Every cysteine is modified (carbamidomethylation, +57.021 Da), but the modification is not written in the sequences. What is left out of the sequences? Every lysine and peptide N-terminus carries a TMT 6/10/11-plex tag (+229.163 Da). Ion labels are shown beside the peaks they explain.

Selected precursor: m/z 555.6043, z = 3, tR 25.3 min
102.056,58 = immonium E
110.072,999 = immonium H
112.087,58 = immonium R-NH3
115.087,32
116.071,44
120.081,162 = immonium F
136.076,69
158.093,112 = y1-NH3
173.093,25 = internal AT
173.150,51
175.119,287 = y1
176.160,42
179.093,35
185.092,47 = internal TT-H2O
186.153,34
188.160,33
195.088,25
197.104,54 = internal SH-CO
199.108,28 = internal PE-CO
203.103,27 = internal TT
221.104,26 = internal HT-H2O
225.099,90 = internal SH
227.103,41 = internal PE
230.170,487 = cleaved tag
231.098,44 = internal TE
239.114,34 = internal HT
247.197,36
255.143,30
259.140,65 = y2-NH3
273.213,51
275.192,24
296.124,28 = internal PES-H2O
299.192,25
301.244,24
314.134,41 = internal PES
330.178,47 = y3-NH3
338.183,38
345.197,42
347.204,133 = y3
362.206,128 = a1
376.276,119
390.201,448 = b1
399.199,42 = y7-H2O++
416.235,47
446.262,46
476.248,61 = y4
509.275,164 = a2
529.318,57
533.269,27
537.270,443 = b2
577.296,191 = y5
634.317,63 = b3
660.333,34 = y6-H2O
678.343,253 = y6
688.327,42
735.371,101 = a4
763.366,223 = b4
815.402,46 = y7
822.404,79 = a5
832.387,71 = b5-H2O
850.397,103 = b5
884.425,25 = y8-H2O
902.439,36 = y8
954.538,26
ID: CFPESHTTEATR, probability 0.99
Modified residues: only the fixed ones | Formula: C67[13C]4H110N19[15N]O24S | Theoretical neutral mass: 1663.7827 Da | Protein match: Bleomycin hydrolase (Blmh, Q8R016) | Precursor neutral mass: 1663.791 Da

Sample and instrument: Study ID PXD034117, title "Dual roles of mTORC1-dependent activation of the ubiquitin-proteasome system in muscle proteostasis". The sample was prepared from Mus musculus. The sample: material: skeletal muscle. The protein sample was treated with trypsin for digestion. For these measurements the instrument was Q Exactive HF.